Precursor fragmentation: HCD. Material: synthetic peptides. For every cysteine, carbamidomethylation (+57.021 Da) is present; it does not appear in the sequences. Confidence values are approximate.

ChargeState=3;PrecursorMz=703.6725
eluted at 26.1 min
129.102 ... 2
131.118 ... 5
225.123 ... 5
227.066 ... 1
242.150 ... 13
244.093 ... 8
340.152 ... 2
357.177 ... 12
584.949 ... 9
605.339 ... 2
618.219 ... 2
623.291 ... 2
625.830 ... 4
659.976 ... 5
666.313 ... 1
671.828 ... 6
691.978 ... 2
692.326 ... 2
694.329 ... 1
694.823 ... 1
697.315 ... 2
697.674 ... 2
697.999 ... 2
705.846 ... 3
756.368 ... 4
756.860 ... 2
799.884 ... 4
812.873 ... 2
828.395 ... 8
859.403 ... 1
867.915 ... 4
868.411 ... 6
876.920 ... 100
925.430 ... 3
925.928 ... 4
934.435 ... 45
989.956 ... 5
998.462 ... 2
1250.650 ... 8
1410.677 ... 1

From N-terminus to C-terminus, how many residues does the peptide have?
Residues: 19.

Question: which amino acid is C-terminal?
K = lysine.

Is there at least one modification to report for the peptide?
No, none.

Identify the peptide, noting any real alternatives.
1) IQDPGSTCPSFNTVRQSSK (0.99)

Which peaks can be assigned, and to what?
129.102 -> y1-H2O; 225.123 -> y4++; 242.150 -> b2; 244.093 -> int QD; 340.152 -> b3-NH3; 357.177 -> b3; 584.949 -> y16+++; 605.339 -> y5; 623.291 -> y17+++; 625.830 -> y11++; 697.674 -> precursor-H2O+++; 697.999 -> precursor-NH3+++; 705.846 -> y12++; 756.368 -> y13++; 799.884 -> y14++; 828.395 -> y15++; 867.915 -> y16-H2O++; 868.411 -> y16-NH3++; 876.920 -> y16++; 925.430 -> y17-H2O++; 925.928 -> y17-NH3++; 934.435 -> y17++; 989.956 -> y18-NH3++; 998.462 -> y18++; 1250.650 -> y11; 1410.677 -> y12